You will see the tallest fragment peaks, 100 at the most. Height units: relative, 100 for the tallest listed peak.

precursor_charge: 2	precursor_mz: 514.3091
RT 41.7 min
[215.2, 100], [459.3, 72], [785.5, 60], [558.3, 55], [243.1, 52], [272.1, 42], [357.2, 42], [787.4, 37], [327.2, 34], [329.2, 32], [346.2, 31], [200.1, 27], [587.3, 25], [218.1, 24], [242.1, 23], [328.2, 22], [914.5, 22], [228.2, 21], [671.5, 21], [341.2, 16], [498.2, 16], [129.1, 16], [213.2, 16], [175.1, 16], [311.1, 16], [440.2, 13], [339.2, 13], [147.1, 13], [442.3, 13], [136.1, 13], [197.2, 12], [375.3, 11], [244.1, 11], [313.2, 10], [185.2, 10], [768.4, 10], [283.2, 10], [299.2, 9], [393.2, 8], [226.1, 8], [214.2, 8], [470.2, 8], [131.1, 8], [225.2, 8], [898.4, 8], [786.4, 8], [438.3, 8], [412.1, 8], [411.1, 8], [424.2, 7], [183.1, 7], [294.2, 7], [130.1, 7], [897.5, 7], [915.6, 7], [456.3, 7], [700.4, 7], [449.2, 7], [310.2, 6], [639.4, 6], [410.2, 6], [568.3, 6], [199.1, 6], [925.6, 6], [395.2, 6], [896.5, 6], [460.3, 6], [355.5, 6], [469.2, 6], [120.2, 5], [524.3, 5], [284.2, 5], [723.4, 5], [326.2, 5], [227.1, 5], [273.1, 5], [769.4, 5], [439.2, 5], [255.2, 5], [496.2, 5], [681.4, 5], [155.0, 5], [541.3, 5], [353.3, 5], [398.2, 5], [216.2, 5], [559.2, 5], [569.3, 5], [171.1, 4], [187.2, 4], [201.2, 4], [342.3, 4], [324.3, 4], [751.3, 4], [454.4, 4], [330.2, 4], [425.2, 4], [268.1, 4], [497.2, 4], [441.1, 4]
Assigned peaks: 215.2: a2 | 459.3: y4 | 785.5: y7 | 558.3: y5 | 243.1: b2 | 357.2: b3 | 329.2: a3 | 346.2: y3 | 200.1: y2-H2O | 218.1: y2 | 914.5: y8 | 671.5: y6 | 129.1: y1-H2O | 339.2: b3-H2O | 147.1: y1 | 442.3: y4-NH3 or a4 | 768.4: y7-NH3 | 393.2: y7^2+ | 470.2: b4 | 225.2: b2-H2O | 786.4: y7 isotope | 897.5: y8-NH3 | 915.6: y8 isotope | 896.5: y8-H2O | 460.3: y4 isotope | 769.4: y7-NH3 isotope | 559.2: y5 isotope
Possible identities: {"LENLVLQAK": 0.99}
Modified residues: none
Calculated monoisotopic mass: 1026.6073 Da
Precursor error: -3.6 ppm
Share of listed intensity explained: 50%
Bond coverage: 8 of 8
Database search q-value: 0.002
Source protein: ATP-dependent RNA helicase DHX30 (DHX30, Q7L2E3)
Position in protein: 816-824
Precursor neutral mass: 1026.604 Da
Termini: one end was not made by the enzyme

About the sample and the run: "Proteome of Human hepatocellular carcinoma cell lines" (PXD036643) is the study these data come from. Derived from Homo sapiens. Recorded for this sample: run type: fraction series; strain: HCCLM3; material: cultured cells; health: hepatocellular carcinoma; medium: DMEM with 10% fetal bovine serum; extract: whole-cell lysate tryptic peptides, high-pH reversed-phase fractionated; fraction: 4. The proteins had been digested by trypsin. The measurements used Q Exactive HF as the mass spectrometer and HCD for fragmentation. Fragments were measured at unit resolution, so match them within 0.5 m/z.